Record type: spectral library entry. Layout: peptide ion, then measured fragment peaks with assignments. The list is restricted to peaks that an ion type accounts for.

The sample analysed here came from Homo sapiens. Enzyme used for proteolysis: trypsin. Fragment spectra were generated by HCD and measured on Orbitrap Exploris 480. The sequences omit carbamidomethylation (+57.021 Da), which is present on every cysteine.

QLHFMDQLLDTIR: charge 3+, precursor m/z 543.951
mass=120.081;height=21 [imm. F] mass=175.118;height=26 [y1]
mass=187.143;height=9 [int. TI-CO] mass=215.138;height=7 [int. TI]
mass=271.174;height=8 [y2-NH3] mass=362.183;height=11 [b3-NH3]
mass=379.208;height=14 [b3] mass=389.248;height=49 [y3]
mass=486.262;height=12 [y4-H2O] mass=504.274;height=100 [y4]
mass=508.261;height=11 [b4-H2O] mass=509.248;height=16 [b4-NH3]
mass=526.272;height=9 [b4] mass=617.358;height=95 [y5]
mass=657.318;height=9 [b5] mass=730.443;height=22 [y6]
mass=754.332;height=9 [b6-H2O] mass=755.322;height=20 [b6-NH3]
mass=772.344;height=21 [b6] mass=841.484;height=9 [y7-NH3]
mass=900.410;height=25 [b7] mass=996.455;height=9 [b8-NH3]
Chance of being right: 0.99

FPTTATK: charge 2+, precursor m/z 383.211
mass=120.080;height=100 [imm. F] mass=129.102;height=13 [y1-H2O]
mass=130.086;height=6 [y1-NH3] mass=147.113;height=10 [y1]
mass=171.112;height=5 [int. PT-CO] mass=173.091;height=2 [int. TA]
mass=199.107;height=5 [int. PT] mass=217.134;height=8 [a2]
mass=230.148;height=3 [y2-H2O] mass=245.128;height=3 [b2]
mass=248.165;height=8 [y2] mass=319.194;height=6 [y3]
mass=371.191;height=3 [int. PTTA] mass=375.186;height=2 [int. TTAT]
mass=402.235;height=3 [y4-H2O] mass=420.242;height=9 [y4]
mass=472.239;height=3 [int. PTTAT] mass=503.279;height=2 [y5-H2O]
mass=521.292;height=25 [y5] mass=600.333;height=3 [y6-H2O]
mass=618.343;height=21 [y6]
Chance of being right: 0.99

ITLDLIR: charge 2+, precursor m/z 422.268
mass=175.118;height=47 [y1] mass=187.143;height=69 [a2]
mass=197.128;height=19 [b2-H2O] mass=215.139;height=31 [b2]
mass=229.118;height=9 [int. LD] mass=271.174;height=7 [y2-NH3]
mass=288.204;height=5 [y2] mass=330.165;height=5 [int. TLD]
mass=342.199;height=7 [int. LDL] mass=401.286;height=49 [y3]
mass=516.312;height=53 [y4] mass=629.396;height=100 [y5]
mass=730.444;height=100 [y6]
Chance of being right: 0.99

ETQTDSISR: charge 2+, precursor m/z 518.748
mass=175.118;height=26 [y1] mass=203.102;height=14 [a2]
mass=213.086;height=34 [b2-H2O] mass=231.098;height=6 [b2]
mass=262.150;height=49 [y2] mass=341.142;height=10 [b3-H2O]
mass=375.232;height=12 [y3] mass=462.264;height=69 [y4]
mass=559.283;height=9 [y5-H2O] mass=577.295;height=50 [y5]
mass=678.338;height=100 [y6] mass=788.388;height=8 [y7-H2O]
mass=789.379;height=21 [y7-NH3] mass=806.402;height=36 [y7]
Chance of being right: 0.99